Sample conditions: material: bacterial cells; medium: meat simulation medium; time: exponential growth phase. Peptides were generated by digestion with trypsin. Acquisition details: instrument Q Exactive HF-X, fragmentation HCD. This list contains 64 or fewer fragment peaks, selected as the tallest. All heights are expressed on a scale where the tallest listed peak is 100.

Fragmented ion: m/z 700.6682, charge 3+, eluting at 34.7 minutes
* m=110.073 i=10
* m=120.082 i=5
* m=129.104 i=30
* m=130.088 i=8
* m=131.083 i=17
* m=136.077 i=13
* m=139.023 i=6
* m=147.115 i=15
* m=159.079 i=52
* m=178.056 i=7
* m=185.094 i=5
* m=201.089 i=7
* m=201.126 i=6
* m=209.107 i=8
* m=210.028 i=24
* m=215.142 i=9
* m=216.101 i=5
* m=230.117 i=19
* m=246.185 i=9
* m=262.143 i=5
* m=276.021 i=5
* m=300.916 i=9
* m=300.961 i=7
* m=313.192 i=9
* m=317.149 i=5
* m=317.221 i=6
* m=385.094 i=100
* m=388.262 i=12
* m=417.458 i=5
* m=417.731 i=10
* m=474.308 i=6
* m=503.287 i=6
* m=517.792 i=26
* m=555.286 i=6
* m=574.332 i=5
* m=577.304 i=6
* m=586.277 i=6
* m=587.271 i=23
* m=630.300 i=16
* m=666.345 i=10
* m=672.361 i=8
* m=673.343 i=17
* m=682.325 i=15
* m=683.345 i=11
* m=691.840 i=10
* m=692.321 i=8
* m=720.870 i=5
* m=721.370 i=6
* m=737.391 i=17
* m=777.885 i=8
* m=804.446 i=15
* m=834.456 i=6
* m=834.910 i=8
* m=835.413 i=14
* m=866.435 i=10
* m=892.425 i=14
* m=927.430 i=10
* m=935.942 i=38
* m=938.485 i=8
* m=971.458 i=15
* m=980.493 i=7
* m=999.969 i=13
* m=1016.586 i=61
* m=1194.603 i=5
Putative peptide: TGASN[Deamidated]NNGQFKNEAYDAAVK
Estimated probability: 0.50
Alternative assignments: TGASNN[Deamidated]NGQFKNEAYDAAVK, 0.25; TGASNNN[Deamidated]GQFKNEAYDAAVK, 0.20
Localization is not certain.
Species: Leuconostoc gelidum
Neutral mass: 2098.983 Da
Peak annotations (first sequence): 120.082 (imm(F)), 129.104 (y1-H2O+), 130.088 (y1-NH3+), 131.083 (a2+), 136.077 (imm(Y)), 147.115 (y1+), 159.079 (b2+), 216.101 (int GAS), 230.117 (b3+), 246.185 (y2+), 317.149 (b4+), 317.221 (y3+), 388.262 (y4+), 503.287 (y5+), 666.345 (y6+), 683.345 (y12-H2O++), 720.870 (y13++), 721.370 (y13++ iso1), 737.391 (y7+), 777.885 (y14++), 834.910 (y15++), 835.413 (y15++ iso1), 866.435 (y8+), 892.425 (y16++), 927.430 (y17-NH3++), 935.942 (y17++), 971.458 (y18++), 980.493 (y9+), 999.969 (y19++)